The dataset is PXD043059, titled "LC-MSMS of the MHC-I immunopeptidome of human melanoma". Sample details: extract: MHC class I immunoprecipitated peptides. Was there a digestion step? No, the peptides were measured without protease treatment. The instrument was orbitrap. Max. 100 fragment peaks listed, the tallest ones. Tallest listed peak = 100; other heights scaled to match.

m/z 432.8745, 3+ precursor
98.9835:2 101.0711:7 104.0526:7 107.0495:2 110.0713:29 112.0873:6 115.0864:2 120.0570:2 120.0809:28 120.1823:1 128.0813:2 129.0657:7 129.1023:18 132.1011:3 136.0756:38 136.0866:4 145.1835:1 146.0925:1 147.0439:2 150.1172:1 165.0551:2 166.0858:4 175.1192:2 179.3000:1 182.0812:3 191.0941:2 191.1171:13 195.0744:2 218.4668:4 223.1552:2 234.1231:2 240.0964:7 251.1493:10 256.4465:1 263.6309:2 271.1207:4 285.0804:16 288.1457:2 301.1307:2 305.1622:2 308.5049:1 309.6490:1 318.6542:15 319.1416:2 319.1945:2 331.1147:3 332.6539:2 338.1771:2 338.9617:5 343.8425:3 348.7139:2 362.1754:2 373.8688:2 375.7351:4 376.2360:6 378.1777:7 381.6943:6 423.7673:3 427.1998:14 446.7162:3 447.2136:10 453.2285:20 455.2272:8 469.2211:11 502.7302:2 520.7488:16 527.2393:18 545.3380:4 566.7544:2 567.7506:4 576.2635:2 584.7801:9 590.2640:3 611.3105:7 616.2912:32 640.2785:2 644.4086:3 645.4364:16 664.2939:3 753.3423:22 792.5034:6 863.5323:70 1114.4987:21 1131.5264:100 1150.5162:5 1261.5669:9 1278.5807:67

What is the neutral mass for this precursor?
Evaluating 3 × (m/z − 1.00728) gives 1295.602 Da.

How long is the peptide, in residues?
Residues: 9.

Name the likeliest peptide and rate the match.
{"QQMRHYMRF": "very strong"}

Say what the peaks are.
{"1131.53": "b8+", "136.08": "immonium Y", "616.29": "y4+", "110.07": "immonium H", "120.08": "immonium F", "753.34": "y5+", "1114.50": "b8-NH3+", "453.23": "y3+", "527.24": "b4-NH3+", "520.75": "y7++", "427.20": "precursor-NH3+++", "584.78": "y8++", "455.23": "y6++", "104.05": "immonium M", "240.10": "b2-NH3+", "101.07": "a1+", "112.09": "immonium R-NH3", "166.09": "y1+", "664.29": "b5-NH3+", "446.72": "y6-NH3++", "263.63": "b4-H2O++", "305.16": "y2-NH3+", "332.65": "b5-NH3++", "301.13": "int. HY", "576.26": "y8-NH3++", "288.15": "int. MR"}

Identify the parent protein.
Protein BEX4 (BEX4, Q9NWD9), residues 97 to 105.

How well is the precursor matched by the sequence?
The calculated m/z equals 432.8745; accordingly, the error equals +0.1 ppm.